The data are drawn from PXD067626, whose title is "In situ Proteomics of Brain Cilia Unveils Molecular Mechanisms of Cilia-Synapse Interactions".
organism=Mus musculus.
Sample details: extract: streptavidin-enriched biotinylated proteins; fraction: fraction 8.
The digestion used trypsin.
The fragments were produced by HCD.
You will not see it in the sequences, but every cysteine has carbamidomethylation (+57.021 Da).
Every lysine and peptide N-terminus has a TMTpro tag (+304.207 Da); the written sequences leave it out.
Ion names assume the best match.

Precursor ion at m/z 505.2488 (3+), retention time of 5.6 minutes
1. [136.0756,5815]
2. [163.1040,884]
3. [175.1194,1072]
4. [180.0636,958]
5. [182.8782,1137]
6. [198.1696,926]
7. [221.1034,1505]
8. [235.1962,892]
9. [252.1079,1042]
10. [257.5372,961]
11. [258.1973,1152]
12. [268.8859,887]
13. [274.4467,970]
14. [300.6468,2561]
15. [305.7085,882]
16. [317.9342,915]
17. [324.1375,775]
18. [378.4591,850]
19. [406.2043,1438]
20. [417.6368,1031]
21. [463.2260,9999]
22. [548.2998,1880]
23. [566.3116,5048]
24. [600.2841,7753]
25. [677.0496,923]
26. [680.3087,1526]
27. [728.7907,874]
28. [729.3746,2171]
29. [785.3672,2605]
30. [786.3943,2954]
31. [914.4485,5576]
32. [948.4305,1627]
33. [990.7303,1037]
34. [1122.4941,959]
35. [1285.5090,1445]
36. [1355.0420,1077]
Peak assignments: 463.2260: y5; 600.2841: y6; 136.0756: immonium Y; 914.4485: b6; 566.3116: b3; 786.3943: b5; 785.3672: y8; 300.6468: y6++; 729.3746: b4; 548.2998: b3-H2O; 948.4305: y9; 406.2043: y4; 175.1194: y1; 1122.4941: y11
Proposed peptide: SSSYGQHGSGSR
Assignment confidence: confident, 99%
Could also be: none close
Modified residues: only the fixed ones; Formula: C55[13C]7H97N19[15N]2O23; Theoretical neutral mass: 1512.7242 Da; Precursor mass error: +0.3 ppm; Protein: Hornerin (HRNR, Q86YZ3); Protein's organism: Homo sapiens; Termini: one end was not made by the enzyme; Stretches of unproven order: S9-S11